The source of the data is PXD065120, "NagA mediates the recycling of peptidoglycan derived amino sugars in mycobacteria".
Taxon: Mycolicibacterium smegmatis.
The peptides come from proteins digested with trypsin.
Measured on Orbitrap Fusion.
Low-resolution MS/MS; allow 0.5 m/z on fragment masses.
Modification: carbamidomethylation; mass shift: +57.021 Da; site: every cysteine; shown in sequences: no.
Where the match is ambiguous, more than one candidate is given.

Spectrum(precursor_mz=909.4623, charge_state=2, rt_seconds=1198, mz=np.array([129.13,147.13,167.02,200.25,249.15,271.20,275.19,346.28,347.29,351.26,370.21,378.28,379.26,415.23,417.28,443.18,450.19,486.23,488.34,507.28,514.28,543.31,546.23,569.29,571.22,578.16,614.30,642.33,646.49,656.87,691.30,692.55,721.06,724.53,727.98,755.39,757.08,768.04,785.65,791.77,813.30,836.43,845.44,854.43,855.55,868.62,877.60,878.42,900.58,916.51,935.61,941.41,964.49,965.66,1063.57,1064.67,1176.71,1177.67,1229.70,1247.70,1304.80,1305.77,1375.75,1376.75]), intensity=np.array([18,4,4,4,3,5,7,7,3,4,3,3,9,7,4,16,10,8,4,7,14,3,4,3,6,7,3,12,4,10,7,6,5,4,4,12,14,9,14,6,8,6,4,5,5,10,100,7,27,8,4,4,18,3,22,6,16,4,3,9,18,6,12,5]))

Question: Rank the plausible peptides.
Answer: TM(+15.99)GHAGAIVSGSSGTAAAKK - very strong, 99%

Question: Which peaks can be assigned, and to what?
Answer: 129.13 = y1-H2O, 147.13 = y1, 249.15 = b2, 275.19 = y2, 346.28 = y3, 415.23 = a4, 417.28 = y4, 443.18 = b4, 486.23 = a5, 488.34 = y5, 514.28 = b5, 571.22 = b6, 614.30 = a7, 642.33 = b7, 646.49 = y7, 656.87 = b15-H2O^2, 755.39 = b8, 757.08 = y17^2, 785.65 = y18^2, 836.43 = b9-H2O, 854.43 = b9, 877.60 = y10, 878.42 = y10 M+1, 900.58 = parent-H2O^2, 941.41 = b10, 964.49 = y11, 965.66 = y11 M+1, 1063.57 = y12, 1064.67 = y12 M+1, 1176.71 = y13, 1177.67 = y13 M+1, 1247.70 = y14, 1304.80 = y15, 1305.77 = y15 M+1, 1375.75 = y16, 1376.75 = y16 M+1

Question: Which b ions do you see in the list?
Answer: b2, b4, b5, b6, b7, b8, b9 and b10.

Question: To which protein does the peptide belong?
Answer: Succinate--CoA ligase [ADP-forming] subunit alpha (sucD, A0R3M3), residues 253 to 272.